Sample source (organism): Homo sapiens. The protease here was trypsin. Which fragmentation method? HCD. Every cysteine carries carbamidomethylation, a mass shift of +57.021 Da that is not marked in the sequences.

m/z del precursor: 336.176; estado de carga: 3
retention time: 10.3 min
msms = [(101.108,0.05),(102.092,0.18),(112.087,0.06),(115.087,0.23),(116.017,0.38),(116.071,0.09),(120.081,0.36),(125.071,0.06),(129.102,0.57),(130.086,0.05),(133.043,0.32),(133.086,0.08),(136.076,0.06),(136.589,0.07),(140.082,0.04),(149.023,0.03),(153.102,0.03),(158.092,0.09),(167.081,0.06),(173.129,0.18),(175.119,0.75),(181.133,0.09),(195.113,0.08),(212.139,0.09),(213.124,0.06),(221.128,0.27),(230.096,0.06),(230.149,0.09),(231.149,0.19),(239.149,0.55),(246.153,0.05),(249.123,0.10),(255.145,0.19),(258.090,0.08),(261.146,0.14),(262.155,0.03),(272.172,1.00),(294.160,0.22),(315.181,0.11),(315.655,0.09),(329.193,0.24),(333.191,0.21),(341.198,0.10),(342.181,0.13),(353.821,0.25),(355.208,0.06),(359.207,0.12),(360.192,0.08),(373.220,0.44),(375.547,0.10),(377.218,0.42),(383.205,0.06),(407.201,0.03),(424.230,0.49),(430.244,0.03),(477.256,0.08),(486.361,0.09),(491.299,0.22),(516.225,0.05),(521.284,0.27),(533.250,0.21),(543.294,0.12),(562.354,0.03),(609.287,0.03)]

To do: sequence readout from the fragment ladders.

With a charge of 3+, the precursor at m/z 336.176 amounts to 1005.506 Da as a neutral molecule.

The y ladder begins at 19.018 (water plus a proton) and is read from the C-terminus:
y1 175.119: +156.101 = R
y2 272.172: +97.053 = P
y3 373.220: +101.048 = T
y4 533.250: +160.030 = C(+57.02)
Step from the last y ion to MH+: 473.26 = a stretch of undetermined residues

In the b series, reading runs from the N-terminus and begins at a proton (1.007):
b2 230.149: +229.142 = a gap (could be K + T, in either order)
b3 377.218: +147.069 = F

The complement of y 533.250 lies 97.05 from b 377.218: P

These steps get as far as <gap 229.142>FPCTPR, leaving the gaps open.

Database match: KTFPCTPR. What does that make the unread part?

229.142 = KT (calculated 229.143)
Calculated mass 1005.507 Da; observed 1005.506 Da.

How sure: 99%
Fragment ions: 272.17 y2, 175.12 y1, 373.22 y3, 377.22 b3, 120.08 immonium F, 133.04 immonium C(cam), 533.25 y4, 255.15 y2-NH3, 359.21 b3-H2O, 212.14 b2-H2O, 315.66 y5++, 230.15 b2, 158.09 y1-NH3, 360.19 b3-NH3, 136.59 y2++, 355.21 y3-H2O, 213.12 b2-NH3, 112.09 immonium R-NH3, 101.11 a1, 516.23 y4-NH3